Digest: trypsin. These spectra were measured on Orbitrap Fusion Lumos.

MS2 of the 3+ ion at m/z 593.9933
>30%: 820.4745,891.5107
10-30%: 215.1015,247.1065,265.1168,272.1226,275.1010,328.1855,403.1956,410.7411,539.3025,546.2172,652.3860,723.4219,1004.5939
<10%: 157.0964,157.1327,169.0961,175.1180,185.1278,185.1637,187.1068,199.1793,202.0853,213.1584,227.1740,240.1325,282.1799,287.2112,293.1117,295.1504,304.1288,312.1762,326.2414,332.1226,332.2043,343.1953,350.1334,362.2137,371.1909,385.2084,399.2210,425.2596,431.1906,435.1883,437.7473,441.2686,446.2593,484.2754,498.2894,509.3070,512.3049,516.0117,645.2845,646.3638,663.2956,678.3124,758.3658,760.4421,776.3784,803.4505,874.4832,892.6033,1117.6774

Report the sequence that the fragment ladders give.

The precursor's neutral mass is 1778.958 Da, given m/z 593.9933 and charge 3+.

y ladder as read from the C-terminus, with water plus a proton (19.018) as the base:
y1 175.1180: +156.1002 = R
y2 312.1762: +137.0582 = H
y3 425.2596: +113.0834 = L/I
y4 539.3025: +114.0429 = N
y5 652.3860: +113.0835 = L/I
y6 723.4219: +71.0359 = A
y7 820.4745: +97.0526 = P
y8 891.5107: +71.0362 = A
y9 1004.5939: +113.0832 = L/I
y10 1117.6774: +113.0835 = L/I
From: last y ion; to: whole peptide (MH+); difference: 662.29 = a stretch that the mass alone does not identify

In the b series, reading runs from the N-terminus and begins at a proton (1.007):
b2 293.1117: +292.1044 = maybe E + Y; order not shown
b3 350.1334: +57.0217 = G
b 663.2956: +313.1622 = a stretch that the mass alone does not identify
b 776.3784: +113.0828 = L/I

Combined: <gap 292.1044>G<gap 313.1622>LLAPALNLHR. These steps give only the mass of each gap. Leu and Ile weigh the same, so both are written L.

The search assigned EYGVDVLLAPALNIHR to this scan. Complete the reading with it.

292.1044: EY, 292.106 by calculation
313.1622: VDV, 313.164 by calculation
Whole peptide: calculated 1778.968 Da, measured 1778.958.

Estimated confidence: secure
Fragment annotation:
| m/z | ion |
|---|---|
| 175.1180 | y1+ |
| 312.1762 | y2+ |
| 425.2596 | y3+ |
| 539.3025 | y4+ |
| 652.3860 | y5+ |
| 723.4219 | y6+ |
| 362.2137 | y6++ |
| 820.4745 | y7+ |
| 410.7411 | y7++ |
| 891.5107 | y8+ |
| 446.2593 | y8++ |
| 1004.5939 | y9+ |
| 1117.6774 | y10+ |
| 293.1117 | b2+ |
| 350.1334 | b3+ |
| 663.2956 | b6+ |
| 776.3784 | b7+ |
| 295.1504 | y2-NH3+ |
| 803.4505 | y7-NH3+ |
| 874.4832 | y8-NH3+ |
| 437.7473 | y8-NH3++ |
| 275.1010 | b2-H2O+ |
| 332.1226 | b3-H2O+ |
| 431.1906 | b4-H2O+ |
| 546.2172 | b5-H2O+ |
| 645.2845 | b6-H2O+ |
| 758.3658 | b7-H2O+ |
| 265.1168 | a2+ |
| 157.0964 | internal-GV |
| 157.1327 | internal-LA-CO |
| 169.0961 | internal-AP |
| 185.1278 | internal-LA |
| 185.1637 | internal-VL-CO |
| 187.1068 | internal-VD-CO |
| 199.1793 | internal-LL-CO |
| 213.1584 | internal-VL |
| 215.1015 | internal-VD |
| 227.1740 | internal-LL |
| 240.1325 | internal-APA |
| 272.1226 | internal-GVD |
| 282.1799 | internal-LAP |
| 326.2414 | internal-VLL |
| 328.1855 | internal-DVL |
| 371.1909 | internal-GVDV |
| 435.1883 | internal-YGVD |
| 441.2686 | internal-DVLL |
| 509.3070 | internal-PALNI |
| 646.3638 | internal-PALNIH |